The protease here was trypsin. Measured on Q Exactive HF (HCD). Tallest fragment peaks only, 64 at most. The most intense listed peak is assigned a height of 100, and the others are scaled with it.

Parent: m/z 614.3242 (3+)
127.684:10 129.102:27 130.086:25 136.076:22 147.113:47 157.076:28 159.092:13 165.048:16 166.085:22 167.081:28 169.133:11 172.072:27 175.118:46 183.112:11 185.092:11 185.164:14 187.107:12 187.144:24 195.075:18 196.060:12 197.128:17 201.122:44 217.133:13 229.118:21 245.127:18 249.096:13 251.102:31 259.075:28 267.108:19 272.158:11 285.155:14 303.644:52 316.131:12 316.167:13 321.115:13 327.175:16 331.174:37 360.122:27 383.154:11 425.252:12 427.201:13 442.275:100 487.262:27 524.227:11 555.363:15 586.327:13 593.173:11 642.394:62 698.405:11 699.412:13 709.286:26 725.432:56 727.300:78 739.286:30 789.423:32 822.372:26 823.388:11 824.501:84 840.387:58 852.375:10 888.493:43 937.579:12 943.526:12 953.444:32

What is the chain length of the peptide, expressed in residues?
17 residues in total.

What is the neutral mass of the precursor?
It comes to 1839.951 Da, via (m/z − 1.00728) × 3.

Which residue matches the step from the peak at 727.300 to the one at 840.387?
Measured gap 113.087 versus residue mass 113.084: a match to leucine or isoleucine (L/I).

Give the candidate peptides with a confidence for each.
EHSSTANIIVM[Oxidation]SLPVAR, confident, 99%

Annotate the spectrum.
y4	442.275
y8-CH4SO	824.501
b7	727.300
y6	642.394
b8	840.387
y7-CH4SO	725.432
y1	175.118
y8	888.493
y7	789.423
b7-H2O	709.286
b8-H2O	822.372
b2	267.108
y5	555.363
b2-H2O	249.096
y4-NH3	425.252
y9-CH4SO	937.579

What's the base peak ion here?
The signal at m/z 442.275 is annotated y4: the last 4 residues (PVAR), charge 1+.

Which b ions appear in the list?
b2, b7 and b8.